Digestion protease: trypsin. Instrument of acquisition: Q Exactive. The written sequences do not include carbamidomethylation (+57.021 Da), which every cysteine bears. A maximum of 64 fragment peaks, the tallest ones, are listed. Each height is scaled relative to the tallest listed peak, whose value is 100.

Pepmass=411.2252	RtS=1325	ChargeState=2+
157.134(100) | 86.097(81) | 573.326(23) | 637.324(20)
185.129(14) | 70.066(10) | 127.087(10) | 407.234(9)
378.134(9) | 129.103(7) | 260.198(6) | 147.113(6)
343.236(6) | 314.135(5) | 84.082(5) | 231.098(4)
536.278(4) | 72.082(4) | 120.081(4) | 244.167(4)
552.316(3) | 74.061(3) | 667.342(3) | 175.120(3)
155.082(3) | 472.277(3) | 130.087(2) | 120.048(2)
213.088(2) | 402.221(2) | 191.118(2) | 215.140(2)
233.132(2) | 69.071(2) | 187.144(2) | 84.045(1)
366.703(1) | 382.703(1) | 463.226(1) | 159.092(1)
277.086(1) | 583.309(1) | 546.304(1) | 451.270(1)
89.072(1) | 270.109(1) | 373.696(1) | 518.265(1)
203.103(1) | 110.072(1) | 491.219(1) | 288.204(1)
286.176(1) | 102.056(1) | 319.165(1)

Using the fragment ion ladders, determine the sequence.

Precursor neutral mass is 820.436 Da (m/z 411.2252, charge state 2+).

y fragments, read from the C-terminus, starting with one water and one proton (19.018):
y1 147.113: +128.095 = K
y2 260.198: +113.085 = L/I
y3 407.234: +147.036 = M(+15.99)
y4 536.278: +129.044 = E
y5 637.324: +101.046 = T
Delta (MH+ - last y): 184.12 = a gap, perhaps A + L/I

b ladder (N-terminus first), start = proton (1.007):
b2 185.129: +184.122 = a gap, perhaps A + L/I
b3 286.176: +101.047 = T

Combined: {184.122}TEM(ox)LK. These steps give only the mass of each gap. I and L are not distinguished.

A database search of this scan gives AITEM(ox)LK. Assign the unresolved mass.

Gap 184.122 -> AI (184.121)
The peptide's calculated mass is 820.436 Da.

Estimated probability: 0.99
Annotated peaks:
- y(1), 147.11
- y(2), 260.20
- y(3), 407.23
- y(4), 536.28
- y(5), 637.32
- y(5)(2+), 319.17
- b(2), 185.13
- b(3), 286.18
- y(1)-H2O, 129.10
- y(1)-NH3, 130.09
- y(3)-CH4SO, 343.24
- y(4)-CH4SO, 472.28
- y(4)-H2O, 518.27
- y(5)-CH4SO, 573.33
- y(6)-H2O(2+), 366.70
- a(2), 157.13
- prec-H2O(2+), 402.22
- internal IT-CO, 187.14
- internal TE-CO, 203.10
- internal TE-H2O, 213.09
- internal IT, 215.14
- internal TE, 231.10
- internal EM(ox), 277.09
- internal TEM(ox), 378.13
- internal ITEM(ox), 491.22
- immonium T, 74.06
- immonium E-H2O, 84.05
- immonium K-NH3, 84.08
- immonium L/I, 86.10
- immonium E, 102.06
Further peaks fit a co-eluting peptide: GPDTYIR, charge 2, m/z 411.21; its peaks: b(2) 155.08, y(1) 175.12, b(3) 270.11, y(2) 288.20, y(3) 451.27, y(4) 552.32, y(5) 667.34